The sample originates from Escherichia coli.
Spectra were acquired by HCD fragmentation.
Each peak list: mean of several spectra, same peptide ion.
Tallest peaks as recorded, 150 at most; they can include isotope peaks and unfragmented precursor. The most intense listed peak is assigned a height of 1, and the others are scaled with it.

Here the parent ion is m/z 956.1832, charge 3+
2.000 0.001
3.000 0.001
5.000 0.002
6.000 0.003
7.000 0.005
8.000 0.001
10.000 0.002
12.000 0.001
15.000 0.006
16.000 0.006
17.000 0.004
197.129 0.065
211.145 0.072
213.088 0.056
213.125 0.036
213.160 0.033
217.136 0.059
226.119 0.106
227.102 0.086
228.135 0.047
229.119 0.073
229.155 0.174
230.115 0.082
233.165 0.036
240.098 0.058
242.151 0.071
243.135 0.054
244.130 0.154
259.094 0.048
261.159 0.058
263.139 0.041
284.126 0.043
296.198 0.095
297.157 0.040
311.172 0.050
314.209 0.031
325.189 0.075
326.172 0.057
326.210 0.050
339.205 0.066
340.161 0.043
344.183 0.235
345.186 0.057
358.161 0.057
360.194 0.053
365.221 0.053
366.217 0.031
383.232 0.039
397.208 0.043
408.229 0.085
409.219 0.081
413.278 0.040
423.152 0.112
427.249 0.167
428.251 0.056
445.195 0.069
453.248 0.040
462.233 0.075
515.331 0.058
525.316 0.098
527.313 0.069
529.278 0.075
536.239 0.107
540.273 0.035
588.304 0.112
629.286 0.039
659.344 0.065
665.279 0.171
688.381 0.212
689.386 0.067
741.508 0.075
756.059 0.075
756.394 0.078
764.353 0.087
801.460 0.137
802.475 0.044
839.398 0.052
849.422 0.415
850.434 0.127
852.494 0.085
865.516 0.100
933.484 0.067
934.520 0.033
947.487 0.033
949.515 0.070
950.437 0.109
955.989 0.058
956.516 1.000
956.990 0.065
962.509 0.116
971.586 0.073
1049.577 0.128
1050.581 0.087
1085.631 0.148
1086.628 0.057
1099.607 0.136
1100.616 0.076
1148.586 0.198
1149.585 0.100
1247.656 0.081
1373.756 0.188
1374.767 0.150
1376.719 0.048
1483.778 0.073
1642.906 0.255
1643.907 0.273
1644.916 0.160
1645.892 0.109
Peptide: VTLVNPQISPDLSEPNLTFIYVPPGR
Probability correct: 90%
Modifications: none
Calculated monoisotopic mass: 2865.5276 Da
Explained intensity: 14%
Backbone bonds with an ion: 8 of 25
Organism: Escherichia coli
Annotation: 525.316 y5, 688.381 y6, 801.460 y7, 1373.756 y12, 314.209 b3, 413.278 b4, 527.313 b5, 865.516 b8, 409.219 y4-NH3, 296.198 b3-H2O, 934.520 b9-H2O, 689.386 y6 iso1, 802.475 y7 iso1, 1374.767 y12 iso1